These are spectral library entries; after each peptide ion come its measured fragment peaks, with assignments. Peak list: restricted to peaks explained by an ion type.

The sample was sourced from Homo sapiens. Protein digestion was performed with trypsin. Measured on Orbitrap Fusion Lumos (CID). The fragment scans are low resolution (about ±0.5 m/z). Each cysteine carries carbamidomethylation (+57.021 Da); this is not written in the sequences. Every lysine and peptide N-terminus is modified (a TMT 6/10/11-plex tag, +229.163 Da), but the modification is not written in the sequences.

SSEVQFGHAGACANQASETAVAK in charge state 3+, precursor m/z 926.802
376.25 / 192 = y1 or a2
447.37 / 379 = y2
533.33 / 142 = b3
546.50 / 316 = y3
551.63 / 253 = b8++
587.04 / 373 = b9++
615.52 / 332 = b10++
617.48 / 261 = y4
651.10 / 399 = b11++ or y11-H2O++
718.59 / 309 = y5
722.01 / 124 = b12-H2O++
731.14 / 350 = b12++ or y12-H2O++
760.46 / 236 = b5
766.63 / 275 = b13++ or y13-H2O++
823.65 / 376 = b14++
847.60 / 295 = y6
887.77 / 1000 = b15++
907.66 / 210 = b6
934.57 / 238 = y7
935.60 / 181 = y7 isotope
964.61 / 274 = b7
965.54 / 141 = b7 isotope
1005.67 / 274 = y8
1006.69 / 168 = y8 isotope
1010.44 / 129 = y18++
1022.21 / 145 = b18-H2O++
1031.44 / 396 = b18++
1081.90 / 321 = b19++
1101.62 / 206 = b8
1102.60 / 163 = b8 isotope
1133.68 / 213 = y9
1166.49 / 142 = b21++
1172.61 / 115 = b9
1202.55 / 340 = b22++
1247.74 / 264 = y10
1248.73 / 151 = y10 isotope
1318.73 / 112 = y11
1478.88 / 139 = y12
1606.82 / 130 = y14
Confidence: 99%

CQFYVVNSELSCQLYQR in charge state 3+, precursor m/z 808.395
303.23 / 86 = y2
449.26 / 23 = y3-NH3
466.32 / 334 = y3
513.87 / 84 = b6++
579.39 / 114 = y4
605.36 / 49 = b8-H2O++
614.35 / 84 = b8++
642.35 / 25 = y10++
665.39 / 44 = b3
669.93 / 168 = b9-H2O++
678.96 / 84 = b9++
707.52 / 82 = y5
726.63 / 54 = b10-H2O++
735.51 / 121 = b10++
748.95 / 25 = y12++
770.11 / 42 = b11-H2O++
778.96 / 131 = b11++
828.49 / 96 = b4
867.54 / 155 = y6
923.03 / 48 = b13++
927.56 / 215 = b5
928.61 / 24 = b5 isotope
954.57 / 269 = y7
979.62 / 1000 = b14++
1026.64 / 238 = b6
1052.17 / 37 = b15-H2O++
1061.14 / 232 = b15++
1067.61 / 107 = y8
1125.19 / 62 = b16++
1140.67 / 85 = b7
1196.70 / 23 = y9
1227.67 / 28 = b8
1283.62 / 20 = y10
1356.73 / 54 = b9
1397.69 / 27 = y11
1469.81 / 70 = b10
1556.82 / 29 = b11
Confidence: 99%

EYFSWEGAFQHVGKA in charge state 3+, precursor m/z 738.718
504.38 / 1000 = y3
572.57 / 106 = y9++
600.48 / 107 = b8++
603.51 / 406 = y4
669.59 / 127 = b3
709.34 / 289 = b14+++
756.48 / 272 = b4
806.71 / 916 = b11++
856.31 / 771 = b12++
884.52 / 174 = b13++
1043.52 / 296 = a6
1071.59 / 127 = b6
1199.60 / 150 = b8
1200.59 / 102 = b8 isotope
1474.85 / 105 = b10
Confidence: 99%

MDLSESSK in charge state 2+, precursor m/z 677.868
361.23 / 107 = b1
376.29 / 155 = y1
377.18 / 43 = y1 isotope
463.34 / 126 = y2
476.28 / 1000 = b2
550.43 / 446 = y3
589.40 / 275 = b3
668.80 / 353 = precursor-H2O++
766.49 / 403 = y5
805.49 / 327 = b5
806.50 / 60 = b5 isotope
879.57 / 811 = y6
880.59 / 95 = y6 isotope
892.51 / 107 = b6
994.61 / 326 = y7
Confidence: 99%